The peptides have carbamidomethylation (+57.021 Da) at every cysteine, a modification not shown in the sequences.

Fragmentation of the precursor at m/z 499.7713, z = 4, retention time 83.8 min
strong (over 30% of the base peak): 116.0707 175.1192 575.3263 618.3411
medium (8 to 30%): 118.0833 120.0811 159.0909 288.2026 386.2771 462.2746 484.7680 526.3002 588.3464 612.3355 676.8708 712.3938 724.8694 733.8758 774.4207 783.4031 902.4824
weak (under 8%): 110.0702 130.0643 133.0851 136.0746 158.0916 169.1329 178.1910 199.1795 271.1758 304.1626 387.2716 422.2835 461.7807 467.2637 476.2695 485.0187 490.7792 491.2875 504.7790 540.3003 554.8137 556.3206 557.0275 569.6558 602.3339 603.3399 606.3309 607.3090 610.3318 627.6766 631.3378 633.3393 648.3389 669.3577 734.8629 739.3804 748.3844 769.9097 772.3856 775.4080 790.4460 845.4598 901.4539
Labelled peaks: 175.12 = y1 +R; 288.20 = y2 +L; 387.27 = y3 +V; 588.35 = y5 +SN; 774.42 = y6 +W; 845.46 = y7 +A; 902.48 = y8 +G; 603.34 = y10²⁺ +FK[Dimethyl]; 676.87 = y11²⁺ +F; 712.39 = y12²⁺ +A; 790.45 = y13²⁺ +K[Dimethyl]; 556.32 = y14³⁺ +S; 575.33 = y15³⁺ +G; 618.34 = y16³⁺ +E; 748.38 = b13²⁺; 158.09 = y1-NH3; 271.18 = y2-NH3; 739.38 = b13-H2O²⁺; 116.07 = a1; 120.08 = F immonium; 159.09 = W immonium
Possible identities:
* [Dimethyl]-DEGSK[Dimethyl]AFFK[Dimethyl]GAWSNVLR, high
PTMs: dimethylation on the N-terminus, dimethylation on K5 and dimethylation on K9
Elemental formula: C93H142N24O25
Monoisotopic mass: 1995.0578 Da
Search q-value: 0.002
Protein match: ADP/ATP translocase 2 (Slc25a5, P51881)
Position in protein: 264-280
Species: Mus musculus

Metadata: This one is from Mus musculus. Sample details: strain: C57BL/6; material: primary cortical neurons (embryonic, 7 days in vitro); medium: neurobasal medium with B27; extract: N-terminal peptide enrichment (TAILS); fraction: fraction 2. The protease used was trypsin. Instrument: LTQ Orbitrap, HCD.